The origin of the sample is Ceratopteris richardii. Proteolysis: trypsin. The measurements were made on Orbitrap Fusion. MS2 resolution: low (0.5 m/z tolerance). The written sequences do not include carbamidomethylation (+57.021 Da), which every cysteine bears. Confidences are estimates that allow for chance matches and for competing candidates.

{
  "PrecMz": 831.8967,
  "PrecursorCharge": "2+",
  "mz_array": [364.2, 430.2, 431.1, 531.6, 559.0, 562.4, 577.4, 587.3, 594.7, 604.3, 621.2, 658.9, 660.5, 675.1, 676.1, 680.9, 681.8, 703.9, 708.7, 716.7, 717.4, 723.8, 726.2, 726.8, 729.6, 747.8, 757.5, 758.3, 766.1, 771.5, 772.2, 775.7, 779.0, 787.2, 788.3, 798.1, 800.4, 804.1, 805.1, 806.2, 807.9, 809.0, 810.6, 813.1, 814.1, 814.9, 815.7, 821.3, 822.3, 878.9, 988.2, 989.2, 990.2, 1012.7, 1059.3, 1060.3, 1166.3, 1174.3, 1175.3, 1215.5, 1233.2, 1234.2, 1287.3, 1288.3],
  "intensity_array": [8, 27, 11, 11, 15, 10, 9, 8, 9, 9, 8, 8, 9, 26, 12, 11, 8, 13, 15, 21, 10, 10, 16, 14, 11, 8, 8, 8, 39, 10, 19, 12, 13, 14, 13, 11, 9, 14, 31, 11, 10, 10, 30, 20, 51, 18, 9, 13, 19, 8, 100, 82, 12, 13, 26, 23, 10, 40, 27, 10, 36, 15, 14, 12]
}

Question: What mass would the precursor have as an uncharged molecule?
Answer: Using (m/z − 1.00728) × 2, the mass is 1661.779 Da.

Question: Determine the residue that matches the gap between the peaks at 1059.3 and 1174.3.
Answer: For a gap of 115.0, the match is aspartate (D), with residue mass 115.0.

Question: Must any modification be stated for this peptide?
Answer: No modifications to list.

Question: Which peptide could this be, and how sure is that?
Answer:
- VFEIDAPSSSAEPGEK (confidence 99%)

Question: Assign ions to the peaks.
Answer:
988.2: y10
1174.3: y12
1175.3: y12 isotope
675.1: b6
1059.3: y11
772.2: b7
559.0: y5
708.7: y14++
804.1: y8
1287.3: y13
1288.3: y13 isotope
676.1: b6 isotope

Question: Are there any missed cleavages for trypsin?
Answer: Missed cleavages: none.

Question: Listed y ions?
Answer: y5, y8, y10, y11, y12, y13 and y14.

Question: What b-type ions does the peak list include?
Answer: b6 and b7.